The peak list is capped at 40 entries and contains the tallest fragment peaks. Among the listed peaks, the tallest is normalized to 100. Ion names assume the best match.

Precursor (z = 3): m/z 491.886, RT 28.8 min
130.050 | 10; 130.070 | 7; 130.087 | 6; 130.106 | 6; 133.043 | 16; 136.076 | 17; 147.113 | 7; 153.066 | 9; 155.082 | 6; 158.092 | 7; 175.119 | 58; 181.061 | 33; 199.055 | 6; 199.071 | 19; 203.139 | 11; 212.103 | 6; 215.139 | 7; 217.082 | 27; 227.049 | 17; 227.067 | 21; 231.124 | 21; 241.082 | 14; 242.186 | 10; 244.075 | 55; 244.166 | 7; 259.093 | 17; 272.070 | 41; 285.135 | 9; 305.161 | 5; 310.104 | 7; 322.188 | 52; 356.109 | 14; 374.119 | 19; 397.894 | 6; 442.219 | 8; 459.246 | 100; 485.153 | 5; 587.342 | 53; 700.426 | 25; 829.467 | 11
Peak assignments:
175.119	y1
322.188	y2
459.246	y3
587.342	y4
700.426	y5
829.467	y6
272.070	b2
158.092	y1-NH3
305.161	y2-NH3
442.219	y3-NH3
244.075	a2
241.082	int(EE-H2O)
242.186	int(LK)
259.093	int(EE)
285.135	int(HF)
356.109	int(EDE-H2O)
374.119	int(EDE)
133.043	imm. C(cam)
Suggested sequence: (-17.03)-QC(+57.02)EDEELKHFR
Confidence: 99%
Mods: cyclisation to pyroglutamate on the N-terminus and carbamidomethylation on C2
Elemental formula: C62H92N18O22S
Theoretical neutral mass: 1472.6354 Da
Bond coverage: 7 of 10
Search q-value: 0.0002
Measured neutral mass: 1472.636 Da
Residues whose order the peaks leave open: Q1-C2, E3-E5

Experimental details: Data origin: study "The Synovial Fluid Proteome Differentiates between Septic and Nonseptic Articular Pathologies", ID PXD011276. The sample was taken from Equus caballus. Experimental condition: material: synovial fluid; health: healthy; collection: post mortem, abattoir; extract: ProteoMiner low-abundance protein enrichment, on-bead tryptic digest. Digested with trypsin. Spectrometer: Q Exactive.